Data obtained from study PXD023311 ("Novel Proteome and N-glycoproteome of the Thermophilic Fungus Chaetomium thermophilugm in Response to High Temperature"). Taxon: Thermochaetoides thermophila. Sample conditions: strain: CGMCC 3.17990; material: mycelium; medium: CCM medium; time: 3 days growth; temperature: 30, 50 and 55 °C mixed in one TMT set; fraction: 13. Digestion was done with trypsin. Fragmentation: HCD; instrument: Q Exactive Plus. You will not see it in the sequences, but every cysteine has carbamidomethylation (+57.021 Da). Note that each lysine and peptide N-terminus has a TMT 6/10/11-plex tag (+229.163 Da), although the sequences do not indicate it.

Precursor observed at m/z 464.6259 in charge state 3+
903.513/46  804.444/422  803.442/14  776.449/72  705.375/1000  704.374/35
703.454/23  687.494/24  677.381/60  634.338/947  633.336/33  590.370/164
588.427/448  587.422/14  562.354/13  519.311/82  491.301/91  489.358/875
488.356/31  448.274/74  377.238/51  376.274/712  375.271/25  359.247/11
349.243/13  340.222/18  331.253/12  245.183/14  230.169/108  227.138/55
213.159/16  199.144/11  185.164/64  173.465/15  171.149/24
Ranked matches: {"FAADAVVLK": "very high, 99%"}
PTMs: only the fixed ones | Chemical formula: C60[13C]8H112N12[15N]2O16 | Calculated mass: 1390.8590 Da | Cleavages seen: 8 of 8 | Source protein: Transaldolase (CTHT_0013420, G0S1F6) | Location: 303-311 | Neutral mass: 1390.856 Da
What each peak is:
376.274,y1
489.358,y2
245.183,y2++
588.427,y3
687.494,y4
377.238,b1
448.274,b2
519.311,b3
634.338,b4
705.375,b5
804.444,b6
903.513,b7
359.247,y1-NH3
349.243,a1
677.381,a5
776.449,a6
171.149,int. VV-CO
185.164,int. VL-CO
199.144,int. VV
213.159,int. VL
230.169,whole tag